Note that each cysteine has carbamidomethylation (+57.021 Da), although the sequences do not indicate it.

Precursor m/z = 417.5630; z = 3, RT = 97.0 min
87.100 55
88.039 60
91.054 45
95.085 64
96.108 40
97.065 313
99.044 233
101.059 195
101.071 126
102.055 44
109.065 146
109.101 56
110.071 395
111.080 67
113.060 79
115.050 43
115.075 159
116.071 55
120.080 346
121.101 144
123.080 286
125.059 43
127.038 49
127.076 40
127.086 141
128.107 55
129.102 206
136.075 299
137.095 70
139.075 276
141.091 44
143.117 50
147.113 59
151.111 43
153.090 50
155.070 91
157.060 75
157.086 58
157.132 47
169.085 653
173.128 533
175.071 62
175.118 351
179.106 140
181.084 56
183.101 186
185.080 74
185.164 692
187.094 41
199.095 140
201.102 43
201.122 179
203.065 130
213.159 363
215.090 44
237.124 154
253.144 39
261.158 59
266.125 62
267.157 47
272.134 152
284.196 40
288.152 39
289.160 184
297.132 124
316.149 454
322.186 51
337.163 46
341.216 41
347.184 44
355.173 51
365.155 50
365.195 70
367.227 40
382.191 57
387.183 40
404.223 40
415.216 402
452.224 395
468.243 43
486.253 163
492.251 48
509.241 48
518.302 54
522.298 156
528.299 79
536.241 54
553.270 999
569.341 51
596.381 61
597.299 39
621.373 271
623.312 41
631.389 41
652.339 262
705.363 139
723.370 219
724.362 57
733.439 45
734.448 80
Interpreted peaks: y4 at 553.270 | b3 at 316.149 | b4 at 415.216 | y3 at 452.224 | y1 at 175.118 | immonium Y at 136.075 | y5 at 652.339 | y6 at 723.370 | y2 at 289.160 | y2-17 at 272.134 | y6-18 at 705.363 | b2 at 203.065 | b5 at 528.299 | a2 at 175.071 | immonium D at 88.039 | y4-17 at 536.241 | int VIA at 284.196 | a3 at 288.152
Possible sequences:
* SDIVIAVTYNR (secure, 99%)
Modifications: none
Chemical formula: C55H91N15O18
Calculated monoisotopic mass: 1249.6667 Da
Mass error: +0.4 ppm
Matched intensity: 31%
Bonds covered: 9 of 10
Stretches of unproven order: S1-D2

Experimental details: Biological source: Mus musculus. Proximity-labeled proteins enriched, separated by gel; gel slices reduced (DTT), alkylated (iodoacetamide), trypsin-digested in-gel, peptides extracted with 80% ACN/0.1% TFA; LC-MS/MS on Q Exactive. Proteolysis was carried out with trypsin. Instrument used: Q Exactive. Fragmentation used: HCD.